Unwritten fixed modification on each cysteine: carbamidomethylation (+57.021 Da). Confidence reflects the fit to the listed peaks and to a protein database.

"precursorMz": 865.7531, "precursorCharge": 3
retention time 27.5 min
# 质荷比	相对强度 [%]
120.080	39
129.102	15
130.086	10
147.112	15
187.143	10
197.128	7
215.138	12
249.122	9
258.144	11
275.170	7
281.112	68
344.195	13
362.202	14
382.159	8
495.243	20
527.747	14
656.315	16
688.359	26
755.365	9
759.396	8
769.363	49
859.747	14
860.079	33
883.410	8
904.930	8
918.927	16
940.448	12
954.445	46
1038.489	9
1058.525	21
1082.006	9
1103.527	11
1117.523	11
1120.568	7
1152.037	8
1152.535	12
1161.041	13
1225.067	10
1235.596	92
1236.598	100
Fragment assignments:
147.112	y1
275.170	y2
362.202	y3
688.359	y7
759.396	y8
1058.525	y11
527.747	b9(2+)
656.315	b12(2+)
769.363	b14(2+)
883.410	b16(2+)
918.927	b17(2+)
954.445	b18(2+)
1038.489	b20(2+)
1082.006	b21(2+)
1117.523	b22(2+)
1161.041	b23(2+)
1225.067	b24(2+)
129.102	y1-18
130.086	y1-17
258.144	y2-17
344.195	y3-18
1152.037	b23-18(2+)
1152.535	b23-17(2+)
859.747	prec-18(3+)
860.079	prec-17(3+)
Match: RARGPEEEEIGSPEPMAAPASASQK
Reliability: 90%
PTMs: none
Molecular formula: C107H175N33O40S
Theoretical neutral mass: 2594.2395 Da
Precursor error: -0.8 ppm
Explained intensity: 50%
Protein: Kinesin-like protein KIF22 (KIF22, Q14807)
Measured neutral mass: 2594.237 Da
Stretches of unproven order: R1-E9, I10-S12, P13-E14, P15-M16, P19-A20

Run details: The sample material stems from Homo sapiens. Sample conditions: strain: HEK293; material: cells; extract: total proteome; method: SILAC labelling; fraction: 09. Proteolytic enzyme: trypsin. Fragmentation mode: HCD.